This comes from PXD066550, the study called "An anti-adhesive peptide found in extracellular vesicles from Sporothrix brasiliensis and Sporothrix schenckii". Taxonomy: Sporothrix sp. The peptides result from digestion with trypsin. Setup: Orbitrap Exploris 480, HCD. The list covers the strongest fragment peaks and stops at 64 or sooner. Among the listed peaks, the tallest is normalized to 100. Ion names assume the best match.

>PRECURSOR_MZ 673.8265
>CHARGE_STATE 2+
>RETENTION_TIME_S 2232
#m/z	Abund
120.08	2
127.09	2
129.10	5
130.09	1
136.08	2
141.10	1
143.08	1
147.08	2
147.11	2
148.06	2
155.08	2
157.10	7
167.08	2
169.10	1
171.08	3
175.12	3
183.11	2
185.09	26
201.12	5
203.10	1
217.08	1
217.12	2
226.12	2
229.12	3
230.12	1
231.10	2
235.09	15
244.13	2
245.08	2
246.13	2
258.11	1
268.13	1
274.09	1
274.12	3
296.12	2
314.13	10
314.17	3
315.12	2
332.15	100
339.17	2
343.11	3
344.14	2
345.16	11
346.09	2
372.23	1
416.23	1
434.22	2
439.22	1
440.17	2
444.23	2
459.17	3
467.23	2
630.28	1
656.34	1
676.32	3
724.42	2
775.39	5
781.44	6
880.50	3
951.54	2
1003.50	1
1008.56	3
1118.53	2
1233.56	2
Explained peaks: y1 +K = 147.11, y4 +SAQ(deam) = 434.22, y6 +NQ = 676.32, y7 +V = 775.39, y9 +DI = 1003.50, y10 +D = 1118.53, y11 +D = 1233.56, b2 +LD = 229.12, b3 +D = 344.14, b4 +D = 459.17, y1-H2O = 129.10, y1-NH3 = 130.09, a2 = 201.12
Peptide candidates:
#1 LDDDIVNQSAQ(deam)K [0.75]
#2 LDDDIVN(deam)QSAQK [0.10]
#3 something unlisted [0.15]
Too few site-determining ions to place the modification firmly.